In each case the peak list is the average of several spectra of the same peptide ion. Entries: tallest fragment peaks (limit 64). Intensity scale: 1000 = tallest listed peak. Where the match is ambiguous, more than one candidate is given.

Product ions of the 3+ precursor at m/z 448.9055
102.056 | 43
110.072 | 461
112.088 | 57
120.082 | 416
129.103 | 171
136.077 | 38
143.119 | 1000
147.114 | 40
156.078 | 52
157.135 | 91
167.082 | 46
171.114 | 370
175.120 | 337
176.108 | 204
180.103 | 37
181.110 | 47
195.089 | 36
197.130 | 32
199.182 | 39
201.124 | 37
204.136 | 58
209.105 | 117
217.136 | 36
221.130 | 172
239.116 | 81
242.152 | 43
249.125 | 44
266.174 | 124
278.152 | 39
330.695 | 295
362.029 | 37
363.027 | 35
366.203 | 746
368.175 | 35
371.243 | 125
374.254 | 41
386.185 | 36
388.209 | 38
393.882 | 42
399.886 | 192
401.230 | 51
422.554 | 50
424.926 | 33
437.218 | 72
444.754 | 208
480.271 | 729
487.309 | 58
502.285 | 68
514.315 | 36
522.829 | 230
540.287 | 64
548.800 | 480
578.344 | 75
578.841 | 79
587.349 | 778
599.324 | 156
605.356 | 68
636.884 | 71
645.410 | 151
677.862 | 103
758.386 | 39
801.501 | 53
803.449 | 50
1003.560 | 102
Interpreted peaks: 102.056: imm(E), 110.072: imm(H), 112.088: imm(R-17), 120.082: imm(F), 175.120: y1, 221.130: a2, 249.125: b2, 266.174: y4^2, 330.695: y5^2, 366.203: y9^3, 368.175: b3-18, 386.185: b3, 388.209: y6^2, 399.886: y10^3, 401.230: y3-17, 437.218: internal HALD, 444.754: y7^2, 480.271: y8^2, 514.315: y4-17, 540.287: y9-17^2, 548.800: y9^2, 599.324: y10^2, 758.386: y6-17
Rank 1: FTHALDELSRR (0.99)
Modifications: none
Chemical formula: C58H93N19O18
Calculated mass: 1343.6946 Da
Matched intensity: 50%
Backbone bonds with an ion: 8 of 10

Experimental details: Taxonomy: Escherichia coli. Peptides were fragmented with HCD.